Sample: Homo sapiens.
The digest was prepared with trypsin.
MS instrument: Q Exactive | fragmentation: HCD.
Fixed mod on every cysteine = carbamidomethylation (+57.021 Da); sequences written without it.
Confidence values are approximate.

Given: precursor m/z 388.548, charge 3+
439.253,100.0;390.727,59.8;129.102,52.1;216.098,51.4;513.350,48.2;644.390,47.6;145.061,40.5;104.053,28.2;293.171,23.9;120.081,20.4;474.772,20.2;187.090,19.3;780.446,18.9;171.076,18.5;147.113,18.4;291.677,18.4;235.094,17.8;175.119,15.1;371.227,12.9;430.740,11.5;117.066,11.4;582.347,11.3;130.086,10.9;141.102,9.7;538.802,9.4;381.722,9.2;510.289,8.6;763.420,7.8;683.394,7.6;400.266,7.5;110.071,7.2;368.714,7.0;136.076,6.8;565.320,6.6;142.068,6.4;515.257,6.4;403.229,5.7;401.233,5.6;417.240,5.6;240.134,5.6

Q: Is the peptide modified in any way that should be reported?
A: The answer is no.

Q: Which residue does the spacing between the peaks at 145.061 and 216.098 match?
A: The peaks are 71.037 apart, matching alanine (A) with residue mass 71.037.

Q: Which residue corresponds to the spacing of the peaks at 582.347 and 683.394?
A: Measured gap 101.047 versus residue mass 101.048: a match to threonine (T).

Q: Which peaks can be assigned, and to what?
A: 117.066: a2, 145.061: b2, 175.119: y1, 216.098: b3, 240.134: int. AAP, 291.677: y5^2, 381.722: y7-18^2, 390.727: y7^2, 430.740: y8-17^2, 439.253: y8^2, 474.772: y9^2, 510.289: y10^2, 538.802: y11^2, 565.320: y5-17, 582.347: y5, 683.394: y6, 763.420: y7-17, 780.446: y7

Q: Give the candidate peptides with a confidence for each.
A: SGAAPPTPPRGR
Probability correct: 99%

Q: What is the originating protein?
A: Latent-transforming growth factor beta-binding protein 2 (LTBP2, Q14767), residues 151 to 162.

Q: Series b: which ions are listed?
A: b2 and b3.

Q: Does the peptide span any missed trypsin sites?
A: Yes: after R10 (1 in all).